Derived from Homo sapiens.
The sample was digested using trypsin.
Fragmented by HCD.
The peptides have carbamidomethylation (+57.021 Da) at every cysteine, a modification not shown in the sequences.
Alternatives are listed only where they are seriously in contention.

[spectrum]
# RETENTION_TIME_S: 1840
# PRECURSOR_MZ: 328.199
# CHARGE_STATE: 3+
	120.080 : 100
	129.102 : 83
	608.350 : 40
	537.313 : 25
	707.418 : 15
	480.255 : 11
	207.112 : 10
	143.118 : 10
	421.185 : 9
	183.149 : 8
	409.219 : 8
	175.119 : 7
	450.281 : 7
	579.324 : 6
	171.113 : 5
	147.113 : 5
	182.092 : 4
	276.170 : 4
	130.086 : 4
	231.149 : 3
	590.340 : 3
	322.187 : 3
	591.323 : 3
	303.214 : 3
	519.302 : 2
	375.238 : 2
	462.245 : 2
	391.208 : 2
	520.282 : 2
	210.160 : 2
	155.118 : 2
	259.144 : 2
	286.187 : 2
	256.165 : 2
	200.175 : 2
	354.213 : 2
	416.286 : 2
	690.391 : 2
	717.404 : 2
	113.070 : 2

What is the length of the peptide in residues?
8 amino acid residues.

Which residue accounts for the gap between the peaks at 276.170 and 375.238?
The separation is 99.068, consistent with valine (V) at residue mass 99.068.

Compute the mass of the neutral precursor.
981.575 Da, which is the difference m/z − 1.00728 multiplied by 3.

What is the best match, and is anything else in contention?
{"FKVASFRK": "secure"}

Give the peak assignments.
y1: 147.113
y2: 303.214
y3: 450.281
y4: 537.313
y5: 608.350
y6: 707.418
y6++: 354.213
b2: 276.170
b3: 375.238
y1-H2O: 129.102
y1-NH3: 130.086
y2-NH3: 286.187
y4-H2O: 519.302
y4-NH3: 520.282
y5-H2O: 590.340
y5-NH3: 591.323
y6-NH3: 690.391
b2-NH3: 259.144
internal VA-CO: 143.118
internal VA: 171.113
internal SFR: 391.208
internal ASFR: 462.245
imm. F: 120.080

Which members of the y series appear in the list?
y1, y2, y3, y4, y5 and y6.

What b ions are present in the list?
b2 and b3.

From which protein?
Phosphatidylethanolamine-binding protein 1 (PEBP1, P30086), residues 149 to 156.